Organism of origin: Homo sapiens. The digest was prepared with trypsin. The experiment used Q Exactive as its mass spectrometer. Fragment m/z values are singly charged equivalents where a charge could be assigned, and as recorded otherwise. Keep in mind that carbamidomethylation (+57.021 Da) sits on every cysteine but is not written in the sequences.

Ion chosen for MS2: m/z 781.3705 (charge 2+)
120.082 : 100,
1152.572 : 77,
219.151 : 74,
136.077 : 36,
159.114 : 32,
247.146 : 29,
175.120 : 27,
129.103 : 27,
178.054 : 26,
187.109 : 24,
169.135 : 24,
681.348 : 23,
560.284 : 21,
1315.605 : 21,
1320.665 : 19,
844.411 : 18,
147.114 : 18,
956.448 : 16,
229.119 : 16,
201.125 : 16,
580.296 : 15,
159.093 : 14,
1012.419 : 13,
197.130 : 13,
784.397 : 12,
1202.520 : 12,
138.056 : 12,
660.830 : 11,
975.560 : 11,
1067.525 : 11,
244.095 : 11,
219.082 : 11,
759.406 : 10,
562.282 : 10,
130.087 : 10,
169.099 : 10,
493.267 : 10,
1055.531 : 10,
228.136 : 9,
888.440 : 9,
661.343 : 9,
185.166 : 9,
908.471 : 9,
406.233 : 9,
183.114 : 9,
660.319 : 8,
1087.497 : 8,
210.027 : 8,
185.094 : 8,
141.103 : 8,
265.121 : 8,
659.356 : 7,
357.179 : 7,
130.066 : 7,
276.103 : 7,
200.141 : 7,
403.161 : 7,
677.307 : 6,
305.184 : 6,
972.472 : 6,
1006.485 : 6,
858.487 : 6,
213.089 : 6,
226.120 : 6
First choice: FVLDDQYTSSTGTK
Probability correct: 99%
Elemental formula: C68H104N16O26
Explained intensity: 41%
Species: Homo sapiens
Measured neutral mass: 1560.726 Da
Order not fixed by the main ion series: F1-V2, G12-T13
Peak assignments:
120.082 : 100 [immonium F],
1152.572 : 77 [n/a],
219.151 : 74 [a2],
136.077 : 36 [immonium Y],
159.114 : 32 [n/a],
247.146 : 29 [b2],
175.120 : 27 [n/a],
129.103 : 27 [y1-H2O],
178.054 : 26 [n/a],
187.109 : 24 [n/a],
169.135 : 24 [n/a],
681.348 : 23 [y7],
560.284 : 21 [n/a],
1315.605 : 21 [y12],
1320.665 : 19 [n/a],
844.411 : 18 [y8],
147.114 : 18 [y1],
956.448 : 16 [n/a],
229.119 : 16 [n/a],
201.125 : 16 [n/a],
580.296 : 15 [y6],
159.093 : 14 [n/a],
1012.419 : 13 [n/a],
197.130 : 13 [n/a],
784.397 : 12 [n/a],
1202.520 : 12 [y11],
138.056 : 12 [n/a],
660.830 : 11 [n/a],
975.560 : 11 [n/a],
1067.525 : 11 [n/a],
244.095 : 11 [n/a],
219.082 : 11 [n/a],
759.406 : 10 [n/a],
562.282 : 10 [y6-H2O],
130.087 : 10 [y1-NH3],
169.099 : 10 [n/a],
493.267 : 10 [y5],
1055.531 : 10 [n/a],
228.136 : 9 [n/a],
888.440 : 9 [n/a],
661.343 : 9 [n/a],
185.166 : 9 [n/a],
908.471 : 9 [n/a],
406.233 : 9 [y4],
183.114 : 9 [n/a],
660.319 : 8 [n/a],
1087.497 : 8 [y10],
210.027 : 8 [n/a],
185.094 : 8 [n/a],
141.103 : 8 [n/a],
265.121 : 8 [n/a],
659.356 : 7 [n/a],
357.179 : 7 [n/a],
130.066 : 7 [n/a],
276.103 : 7 [n/a],
200.141 : 7 [n/a],
403.161 : 7 [n/a],
677.307 : 6 [n/a],
305.184 : 6 [y3],
972.472 : 6 [y9],
1006.485 : 6 [n/a],
858.487 : 6 [n/a],
213.089 : 6 [n/a],
226.120 : 6 [n/a]